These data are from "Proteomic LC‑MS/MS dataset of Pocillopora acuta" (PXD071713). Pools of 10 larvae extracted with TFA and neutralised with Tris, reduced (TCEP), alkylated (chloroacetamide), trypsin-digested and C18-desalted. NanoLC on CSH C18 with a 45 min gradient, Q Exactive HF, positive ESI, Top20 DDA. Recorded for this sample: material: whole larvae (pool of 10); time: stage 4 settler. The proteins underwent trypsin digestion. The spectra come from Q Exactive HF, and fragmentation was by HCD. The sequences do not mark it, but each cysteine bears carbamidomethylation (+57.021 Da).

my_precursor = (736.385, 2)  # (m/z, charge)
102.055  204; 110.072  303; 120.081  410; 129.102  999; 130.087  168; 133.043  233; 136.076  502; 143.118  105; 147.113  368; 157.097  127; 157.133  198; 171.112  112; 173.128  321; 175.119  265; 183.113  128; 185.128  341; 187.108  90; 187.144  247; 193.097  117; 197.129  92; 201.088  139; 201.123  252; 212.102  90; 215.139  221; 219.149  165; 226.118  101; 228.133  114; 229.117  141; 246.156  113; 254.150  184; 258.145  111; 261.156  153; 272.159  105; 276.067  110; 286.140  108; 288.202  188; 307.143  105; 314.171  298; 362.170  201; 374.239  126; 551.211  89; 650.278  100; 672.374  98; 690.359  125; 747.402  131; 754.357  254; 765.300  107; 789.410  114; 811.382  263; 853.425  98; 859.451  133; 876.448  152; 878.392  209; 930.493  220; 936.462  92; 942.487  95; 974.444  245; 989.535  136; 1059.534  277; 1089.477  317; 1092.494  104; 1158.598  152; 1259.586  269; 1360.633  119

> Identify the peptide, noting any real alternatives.
IAEVEAEQDILNK, probability 0.99

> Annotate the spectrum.
immonium E	102.055
y1-H2O	129.102
y1-NH3	130.087
y1	147.113
a2	157.133
b2	185.128
y2	261.156
b3	314.171
y3	374.239
y7	859.451
y8	930.493
y9	1059.534
y10	1158.598
Probably mixed in: ITGLDYGSEYEVK [z=2] - b2 215.139, b3 272.159, y6 754.357, y7 811.382, y8 974.444, y9 1089.477, y11 1259.586, y12 1360.633